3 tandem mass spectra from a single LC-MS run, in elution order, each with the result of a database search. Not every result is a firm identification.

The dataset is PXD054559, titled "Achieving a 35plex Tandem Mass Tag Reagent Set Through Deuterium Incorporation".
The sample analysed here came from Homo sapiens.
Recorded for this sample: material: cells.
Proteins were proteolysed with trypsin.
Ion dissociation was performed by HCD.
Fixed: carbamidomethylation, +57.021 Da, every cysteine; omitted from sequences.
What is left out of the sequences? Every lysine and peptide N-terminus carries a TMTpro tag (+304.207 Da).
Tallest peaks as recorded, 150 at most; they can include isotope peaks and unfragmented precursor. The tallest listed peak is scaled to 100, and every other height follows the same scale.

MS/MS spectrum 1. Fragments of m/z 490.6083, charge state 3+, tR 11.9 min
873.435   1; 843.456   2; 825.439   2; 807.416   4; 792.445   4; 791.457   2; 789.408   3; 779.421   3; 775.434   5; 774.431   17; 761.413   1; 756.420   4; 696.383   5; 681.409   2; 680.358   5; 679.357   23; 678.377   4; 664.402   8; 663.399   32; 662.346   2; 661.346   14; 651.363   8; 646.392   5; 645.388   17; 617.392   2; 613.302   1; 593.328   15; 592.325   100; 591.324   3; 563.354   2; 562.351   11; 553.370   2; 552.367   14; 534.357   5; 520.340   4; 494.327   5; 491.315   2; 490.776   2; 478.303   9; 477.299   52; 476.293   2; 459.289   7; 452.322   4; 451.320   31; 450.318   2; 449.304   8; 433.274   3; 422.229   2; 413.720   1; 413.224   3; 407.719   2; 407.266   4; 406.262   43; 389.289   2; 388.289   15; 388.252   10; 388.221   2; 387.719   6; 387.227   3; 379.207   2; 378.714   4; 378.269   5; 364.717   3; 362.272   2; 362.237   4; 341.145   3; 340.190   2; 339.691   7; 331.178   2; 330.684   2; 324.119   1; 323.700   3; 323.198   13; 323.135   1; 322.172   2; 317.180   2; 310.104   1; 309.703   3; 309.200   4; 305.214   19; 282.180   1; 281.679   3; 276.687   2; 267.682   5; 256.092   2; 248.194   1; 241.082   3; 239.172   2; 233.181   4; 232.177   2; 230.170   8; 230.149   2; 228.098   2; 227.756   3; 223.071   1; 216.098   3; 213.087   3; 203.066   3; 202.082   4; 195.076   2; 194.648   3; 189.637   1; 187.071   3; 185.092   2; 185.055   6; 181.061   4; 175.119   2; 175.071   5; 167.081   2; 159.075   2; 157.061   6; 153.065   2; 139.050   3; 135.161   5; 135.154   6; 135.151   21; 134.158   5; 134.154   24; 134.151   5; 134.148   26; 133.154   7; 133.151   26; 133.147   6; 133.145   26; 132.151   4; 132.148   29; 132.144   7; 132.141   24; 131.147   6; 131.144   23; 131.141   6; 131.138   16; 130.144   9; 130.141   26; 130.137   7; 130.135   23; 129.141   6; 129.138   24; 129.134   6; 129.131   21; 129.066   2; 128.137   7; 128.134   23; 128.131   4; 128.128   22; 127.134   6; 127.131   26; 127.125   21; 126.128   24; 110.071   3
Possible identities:
  TADSQE[-18.0106]TK	0.80
  TADSQET[-18.0106]K	0.10
Annotated peaks for the first candidate:
- 126.128: reporter ion
- 127.125: reporter ion
- 127.131: reporter ion
- 127.134: reporter ion
- 128.128: reporter ion
- 128.131: reporter ion
- 128.134: reporter ion
- 128.137: reporter ion
- 129.131: reporter ion
- 129.134: reporter ion
- 129.138: reporter ion
- 129.141: reporter ion
- 130.135: reporter ion
- 130.137: reporter ion
- 130.141: reporter ion
- 130.144: reporter ion
- 131.138: reporter ion
- 131.141: reporter ion
- 131.144: reporter ion
- 131.147: reporter ion
- 132.141: reporter ion
- 132.144: reporter ion
- 132.148: reporter ion
- 132.151: reporter ion
- 133.145: reporter ion
- 133.147: reporter ion
- 133.151: reporter ion
- 133.154: reporter ion
- 134.148: reporter ion
- 134.151: reporter ion
- 134.154: reporter ion
- 134.158: reporter ion
- 135.151: reporter ion
- 135.154: reporter ion
- 135.161: reporter ion
- 159.075: int(AD-CO)
- 175.071: int(DS-CO)
- 185.055: int(DS-H2O)
- 185.092: int(E[-18.0106]T-CO)
- 187.071: int(AD)
- 195.076: int(E[-18.0106]T-H2O)
- 203.066: int(DS)
- 213.087: int(E[-18.0106]T)
- 216.098: int(SQ)
- 267.682: y2-H2O²⁺
- 276.687: y2²⁺
- 305.214: whole tag
- 323.135: int(QE[-18.0106]T-H2O)
- 323.198: y3-H2O²⁺
- 323.700: y3-H2O²⁺+i
- 341.145: int(QE[-18.0106]T)
- 378.269: a1
- 387.227: y4-H2O²⁺
- 387.719: y4-NH3²⁺
- 388.221: y4-NH3²⁺+i
- 406.262: b1
- 407.266: b1+i
- 449.304: a2
- 451.320: y1
- 452.322: y1+i
- 459.289: b2-H2O
- 477.299: b2
- 478.303: b2+i
- 534.357: y2-H2O
- 552.367: y2
- 553.370: y2+i
- 592.325: b3
- 593.328: b3+i
- 645.388: y3-H2O
- 646.392: y3-H2O+i
- 651.363: a4
- 661.346: b4-H2O
- 662.346: b4-H2O+i
- 663.399: y3
- 664.402: y3+i
- 679.357: b4
- 680.358: b4+i
- 774.431: y4-NH3
- 775.434: y4-NH3+i
- 779.421: a5
- 789.408: b5-H2O
- 791.457: y4
- 807.416: b5

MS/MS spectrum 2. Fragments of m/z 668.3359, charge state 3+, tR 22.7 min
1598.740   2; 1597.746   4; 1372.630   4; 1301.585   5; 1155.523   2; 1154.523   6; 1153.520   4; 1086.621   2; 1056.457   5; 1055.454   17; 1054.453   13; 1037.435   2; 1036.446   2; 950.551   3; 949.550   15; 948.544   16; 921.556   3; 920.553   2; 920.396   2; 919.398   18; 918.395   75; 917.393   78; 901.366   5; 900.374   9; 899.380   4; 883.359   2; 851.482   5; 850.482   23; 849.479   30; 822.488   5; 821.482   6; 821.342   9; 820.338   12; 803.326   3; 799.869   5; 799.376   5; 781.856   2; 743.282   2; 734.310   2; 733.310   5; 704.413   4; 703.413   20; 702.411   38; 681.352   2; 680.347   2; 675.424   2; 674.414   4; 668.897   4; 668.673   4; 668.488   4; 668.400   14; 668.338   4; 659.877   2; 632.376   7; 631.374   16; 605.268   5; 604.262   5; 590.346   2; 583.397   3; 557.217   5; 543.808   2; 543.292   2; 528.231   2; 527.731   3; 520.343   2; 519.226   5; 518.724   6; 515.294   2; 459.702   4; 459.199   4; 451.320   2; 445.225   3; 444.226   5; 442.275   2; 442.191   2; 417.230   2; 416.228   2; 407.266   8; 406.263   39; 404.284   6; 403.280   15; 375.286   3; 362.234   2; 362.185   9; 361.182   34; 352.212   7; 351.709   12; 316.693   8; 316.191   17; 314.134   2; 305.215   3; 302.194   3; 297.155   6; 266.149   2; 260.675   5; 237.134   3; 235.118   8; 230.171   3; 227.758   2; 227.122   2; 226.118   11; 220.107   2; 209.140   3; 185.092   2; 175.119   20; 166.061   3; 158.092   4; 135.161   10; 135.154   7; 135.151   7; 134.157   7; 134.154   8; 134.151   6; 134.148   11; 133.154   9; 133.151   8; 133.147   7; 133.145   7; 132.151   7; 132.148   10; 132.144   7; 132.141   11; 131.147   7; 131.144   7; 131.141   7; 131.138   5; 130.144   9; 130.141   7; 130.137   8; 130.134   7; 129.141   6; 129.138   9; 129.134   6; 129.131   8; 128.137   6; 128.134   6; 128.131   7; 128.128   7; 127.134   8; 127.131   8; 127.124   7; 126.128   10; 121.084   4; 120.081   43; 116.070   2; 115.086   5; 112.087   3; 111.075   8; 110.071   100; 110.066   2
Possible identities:
  TPQAFVHPSEQDGER with an M+1 precursor	0.99
Modifications: only the fixed ones
Molecular formula: C80[13C]7H133N23[15N]2O29
Annotated peaks:
- 110.071: Imm-H
- 111.075: Imm-H+i
- 112.087: Imm-R-NH3
- 120.081: Imm-F
- 121.084: Imm-F+i
- 126.128: reporter ion
- 127.124: reporter ion
- 127.131: reporter ion
- 127.134: reporter ion
- 128.128: reporter ion
- 128.131: reporter ion
- 128.134: reporter ion
- 128.137: reporter ion
- 129.131: reporter ion
- 129.134: reporter ion
- 129.138: reporter ion
- 129.141: reporter ion
- 130.134: reporter ion
- 130.137: reporter ion
- 130.141: reporter ion
- 130.144: reporter ion
- 131.138: reporter ion
- 131.141: reporter ion
- 131.144: reporter ion
- 131.147: reporter ion
- 132.141: reporter ion
- 132.144: reporter ion
- 132.148: reporter ion
- 132.151: reporter ion
- 133.145: reporter ion
- 133.147: reporter ion
- 133.151: reporter ion
- 133.154: reporter ion
- 134.148: reporter ion
- 134.151: reporter ion
- 134.154: reporter ion
- 134.157: reporter ion
- 135.151: reporter ion
- 135.154: reporter ion
- 135.161: reporter ion
- 158.092: y1-NH3
- 175.119: y1
- 185.092: int(PS)
- 209.140: int(VH-CO)
- 226.118: int(PQ)
- 227.122: int(PQ)+i
- 235.118: int(HP)
- 237.134: int(VH)
- 297.155: int(PQA)
- 305.215: whole tag
- 314.134: int(PSE)
- 361.182: y3
- 362.185: y3+i
- 406.263: b1
- 407.266: b1+i
- 442.191: int(PSEQ)
- 444.226: int(PQAF)
- 459.199: y8²⁺
- 459.702: y8²⁺+i
- 518.724: y9-H2O²⁺
- 519.226: y9-H2O²⁺+i
- 527.731: y9²⁺
- 528.231: y9²⁺+i
- 543.292: int(PQAFV)
- 557.217: int(PSEQD)
- 604.262: y5
- 605.268: y5+i
- 631.374: b3
- 632.376: b3+i
- 674.414: a4
- 675.424: a4+i
- 680.347: int(PQAFVH)
- 681.352: int(PQAFVH)+i
- 702.411: b4
- 703.413: b4+i
- 704.413: b4+2i
- 733.310: y6
- 734.310: y6+i
- 820.338: y7
- 821.342: y7+i
- 821.482: a5
- 822.488: a5+i
- 849.479: b5
- 850.482: b5+i
- 851.482: b5+2i
- 899.380: y8-H2O
- 900.374: y8-NH3
- 917.393: y8
- 918.395: y8+i
- 919.398: y8+2i
- 920.396: y8+3i
- 920.553: a6
- 921.556: a6+i
- 948.544: b6
- 949.550: b6+i
- 950.551: b6+2i
- 1036.446: y9-H2O
- 1037.435: y9-NH3
- 1054.453: y9
- 1055.454: y9+i
- 1056.457: y9+2i
- 1153.520: y10
- 1154.523: y10+i
- 1155.523: y10+2i

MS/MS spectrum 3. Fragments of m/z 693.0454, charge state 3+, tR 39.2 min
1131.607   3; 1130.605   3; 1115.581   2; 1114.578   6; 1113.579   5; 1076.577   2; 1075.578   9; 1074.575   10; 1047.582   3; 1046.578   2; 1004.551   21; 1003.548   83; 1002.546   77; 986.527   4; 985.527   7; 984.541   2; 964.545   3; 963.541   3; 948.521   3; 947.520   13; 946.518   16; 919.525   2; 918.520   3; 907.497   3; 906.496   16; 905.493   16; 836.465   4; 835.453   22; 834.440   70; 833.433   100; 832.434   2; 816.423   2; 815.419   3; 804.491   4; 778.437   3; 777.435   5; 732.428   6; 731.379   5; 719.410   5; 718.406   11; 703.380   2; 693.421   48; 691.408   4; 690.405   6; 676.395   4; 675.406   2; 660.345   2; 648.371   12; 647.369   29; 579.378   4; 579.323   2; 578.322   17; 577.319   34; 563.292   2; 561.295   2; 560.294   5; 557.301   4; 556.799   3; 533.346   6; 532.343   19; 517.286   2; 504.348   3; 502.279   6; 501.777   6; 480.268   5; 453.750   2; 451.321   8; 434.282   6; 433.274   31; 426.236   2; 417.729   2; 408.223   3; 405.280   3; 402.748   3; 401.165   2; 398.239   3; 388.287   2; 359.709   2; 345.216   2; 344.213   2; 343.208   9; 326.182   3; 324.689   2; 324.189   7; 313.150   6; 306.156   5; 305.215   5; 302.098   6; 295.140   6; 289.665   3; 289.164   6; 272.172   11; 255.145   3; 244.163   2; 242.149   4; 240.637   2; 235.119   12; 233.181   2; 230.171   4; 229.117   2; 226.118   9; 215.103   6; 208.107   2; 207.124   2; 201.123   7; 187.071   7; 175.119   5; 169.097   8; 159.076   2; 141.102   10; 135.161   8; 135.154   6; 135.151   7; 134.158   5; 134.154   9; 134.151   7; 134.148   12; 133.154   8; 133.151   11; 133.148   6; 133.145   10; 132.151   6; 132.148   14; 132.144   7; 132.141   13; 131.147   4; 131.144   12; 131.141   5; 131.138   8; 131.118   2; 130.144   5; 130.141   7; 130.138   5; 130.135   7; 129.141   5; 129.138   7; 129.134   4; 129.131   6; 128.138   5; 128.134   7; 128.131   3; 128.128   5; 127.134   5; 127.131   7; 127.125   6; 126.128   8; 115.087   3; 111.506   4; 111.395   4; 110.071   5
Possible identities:
  QVDADLQPAGSLPHAPR with an M+1 precursor	0.99
Modifications: only the fixed ones
Molecular formula: C84[13C]7H147N25[15N]2O28
Annotated peaks:
- 110.071: Imm-H
- 126.128: reporter ion
- 127.125: reporter ion
- 127.131: reporter ion
- 127.134: reporter ion
- 128.128: reporter ion
- 128.131: reporter ion
- 128.134: reporter ion
- 128.138: reporter ion
- 129.131: reporter ion
- 129.134: reporter ion
- 129.138: reporter ion
- 129.141: reporter ion
- 130.135: reporter ion
- 130.138: reporter ion
- 130.141: reporter ion
- 130.144: reporter ion
- 131.138: reporter ion
- 131.141: reporter ion
- 131.144: reporter ion
- 131.147: reporter ion
- 132.141: reporter ion
- 132.144: reporter ion
- 132.148: reporter ion
- 132.151: reporter ion
- 133.145: reporter ion
- 133.148: reporter ion
- 133.151: reporter ion
- 133.154: reporter ion
- 134.148: reporter ion
- 134.151: reporter ion
- 134.154: reporter ion
- 134.158: reporter ion
- 135.151: reporter ion
- 135.154: reporter ion
- 135.161: reporter ion
- 141.102: int(PA-CO)
- 159.076: int(DA-CO)
- 169.097: int(PA)
- 175.119: y1
- 187.071: int(DA)
- 201.123: int(SL)
- 207.124: int(PH-CO)
- 215.103: int(VD)
- 226.118: int(QP)
- 229.117: int(DL)
- 235.119: int(PH)
- 240.637: y4²⁺
- 242.149: int(LQ)
- 255.145: y2-NH3
- 272.172: y2
- 289.164: y5²⁺
- 289.665: y5²⁺+i
- 302.098: int(DAD)
- 305.215: whole tag
- 306.156: int(PHA)
- 313.150: int(PAGS)
- 326.182: y3-NH3
- 343.208: y3
- 344.213: y3+i
- 401.165: int(VDAD)
- 405.280: a1
- 417.729: y8²⁺
- 426.236: int(PAGSL)
- 433.274: b1
- 434.282: b1+i
- 480.268: y4
- 501.777: y10²⁺
- 502.279: y10²⁺+i
- 504.348: a2
- 532.343: b2
- 533.346: b2+i
- 556.799: y11-H2O²⁺
- 557.301: y11-H2O²⁺+i
- 560.294: y5-NH3
- 561.295: y5-NH3+i
- 577.319: y5
- 578.322: y5+i
- 579.323: y5+2i
- 647.369: b3
- 648.371: b3+i
- 690.405: y6
- 691.408: y6+i
- 718.406: b4
- 719.410: b4+i
- 777.435: y7
- 778.437: y7+i
- 815.419: b5-H2O
- 816.423: b5-H2O+i
- 833.433: b5
- 834.440: b5+i
- 905.493: y9
- 906.496: y9+i
- 907.497: y9+2i
- 918.520: a6
- 919.525: a6+i
- 946.518: b6
- 947.520: b6+i
- 948.521: b6+2i
- 984.541: y10-H2O
- 985.527: y10-NH3
- 986.527: y10-NH3+i
- 1002.546: y10
- 1003.548: y10+i
- 1004.551: y10+2i
- 1046.578: a7
- 1047.582: a7+i
- 1074.575: b7
- 1075.578: b7+i
- 1076.577: b7+2i
- 1113.579: y11-NH3
- 1114.578: y11-NH3+i
- 1115.581: y11-NH3+2i
- 1130.605: y11
- 1131.607: y11+i